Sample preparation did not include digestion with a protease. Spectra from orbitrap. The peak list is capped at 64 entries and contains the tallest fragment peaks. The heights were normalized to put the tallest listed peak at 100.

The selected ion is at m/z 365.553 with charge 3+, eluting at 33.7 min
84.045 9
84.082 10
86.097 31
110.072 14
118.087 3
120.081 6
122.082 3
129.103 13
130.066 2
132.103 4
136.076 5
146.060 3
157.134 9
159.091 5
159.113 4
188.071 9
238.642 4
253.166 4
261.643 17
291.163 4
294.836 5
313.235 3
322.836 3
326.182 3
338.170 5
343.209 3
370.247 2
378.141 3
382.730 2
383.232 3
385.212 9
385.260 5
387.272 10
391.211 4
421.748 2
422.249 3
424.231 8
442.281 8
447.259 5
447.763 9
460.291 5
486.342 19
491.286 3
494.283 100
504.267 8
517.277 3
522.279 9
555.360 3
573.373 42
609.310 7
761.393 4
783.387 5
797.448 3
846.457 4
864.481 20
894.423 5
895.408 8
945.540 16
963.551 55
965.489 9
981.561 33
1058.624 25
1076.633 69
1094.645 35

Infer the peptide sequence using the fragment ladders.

With m/z 365.553 and charge 3+, the precursor has a neutral mass of 1093.637 Da.

We read the y series from the C-terminus, starting from water plus a proton (19.018):
y1 132.103: +113.085 = L/I
y3 387.272: +255.169 = a gap that may be R + V (this step gives no order)
y4 486.342: +99.070 = V
y5 573.373: +87.031 = S
y(n) 981.561: +408.188 = an open gap
From: last y ion; to: whole peptide (MH+); difference: 113.08 = L/I

b series, N-terminal end first, starting from the mass of a proton (1.007):
b(n) 522.279: +521.272 = an open gap
b(n) 609.310: +87.031 = S
b(n) 864.481: +255.171 = a gap that may be R + V (this step gives no order)
b(n) 963.551: +99.070 = V
Last b -> MH+ - H2O (whole peptide): 113.08 = L/I

From b 864.481, y 387.272 and the neutral mass: 156.10 = R

These steps get as far as L[408.188 Da]SVRVL, leaving the gaps open. L stands for leucine or isoleucine, which have the same mass.

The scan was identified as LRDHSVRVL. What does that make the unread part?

Gap 408.188 -> RDH (408.187)
Peptide mass: 1093.636 Da (calculated).

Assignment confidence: very high, 99%
Marked peaks: 86.10 -> imm(L/I), 110.07 -> imm(H), 132.10 -> y1, 253.17 -> b2-17, 261.64 -> b4^2, 343.21 -> internal SVR, 370.25 -> y3-17, 387.27 -> y3, 424.23 -> b7-17^2, 442.28 -> internal SVRV, 486.34 -> y4, 491.29 -> y8^2, 494.28 -> a4, 504.27 -> b4-18, 522.28 -> b4, 555.36 -> y5-18, 573.37 -> y5, 609.31 -> b5, 864.48 -> b7, 945.54 -> b8-18, 963.55 -> b8, 981.56 -> y8, 1094.65 -> prec